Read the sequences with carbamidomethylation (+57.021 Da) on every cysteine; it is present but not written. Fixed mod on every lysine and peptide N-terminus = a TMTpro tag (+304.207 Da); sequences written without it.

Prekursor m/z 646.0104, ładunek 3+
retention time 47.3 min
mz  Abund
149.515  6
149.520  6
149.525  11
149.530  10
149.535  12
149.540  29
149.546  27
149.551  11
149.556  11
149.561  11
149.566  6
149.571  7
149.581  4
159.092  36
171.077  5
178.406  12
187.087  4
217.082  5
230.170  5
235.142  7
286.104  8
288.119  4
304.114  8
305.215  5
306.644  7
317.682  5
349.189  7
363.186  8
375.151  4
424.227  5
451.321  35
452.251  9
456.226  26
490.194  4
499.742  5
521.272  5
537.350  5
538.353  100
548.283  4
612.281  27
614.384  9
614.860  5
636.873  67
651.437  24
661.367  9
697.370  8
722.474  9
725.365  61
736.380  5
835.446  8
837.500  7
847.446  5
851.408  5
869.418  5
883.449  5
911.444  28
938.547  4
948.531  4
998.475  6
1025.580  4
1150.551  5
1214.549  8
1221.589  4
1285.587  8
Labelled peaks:
| m/z | ion |
|---|---|
| 538.353 | y2 |
| 725.365 | b3 |
| 159.092 | imm(W) |
| 451.321 | y1 |
| 911.444 | b4 |
| 612.281 | b2 |
| 651.437 | y3 |
| 722.474 | y4 |
| 452.251 | b1 |
| 661.367 | b3-CH4SO |
| 1285.587 | b8 |
| 697.370 | a3 |
| 1214.549 | b7 |
| 304.114 | int. STD |
| 286.104 | int. STD-H2O |
| 837.500 | y5 |
| 998.475 | b5 |
| 883.449 | a4 |
| 847.446 | b4-CH4SO |
| 1150.551 | b7-CH4SO |
| 217.082 | int. TD |
| 305.215 | whole tag |
| 1221.589 | b8-CH4SO |
| 1025.580 | y7 |
| 375.151 | int. STDA |
| 938.547 | y6 |
| 548.283 | b2-CH4SO |
| 288.119 | int. TDA |
| 490.194 | int. WSTD |
What it could be:
* M(ox)CLWSTDAISK | 0.99
Modifications: oxidation on M1
Theoretical neutral mass: 1935.0091 Da
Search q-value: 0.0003
Protein: Hsp90 co-chaperone Cdc37-like 1 (CDC37L1, Q7L3B6)
Protein's organism: Homo sapiens
Observed mass: 1935.009 Da

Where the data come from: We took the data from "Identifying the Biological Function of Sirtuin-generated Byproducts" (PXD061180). Sample: Homo sapiens. Sample conditions: strain: HCT116; material: cell lysate; extract: soluble fraction after 48-58 °C heat gradient; multiplexed treatments: water control, O-acetyl-ADP-ribose, ADP-ribose, nicotinamide, NAD, AMP (1 mM each). The protein sample was treated with trypsin for digestion. Instrument and fragmentation method: Orbitrap Fusion Lumos, HCD.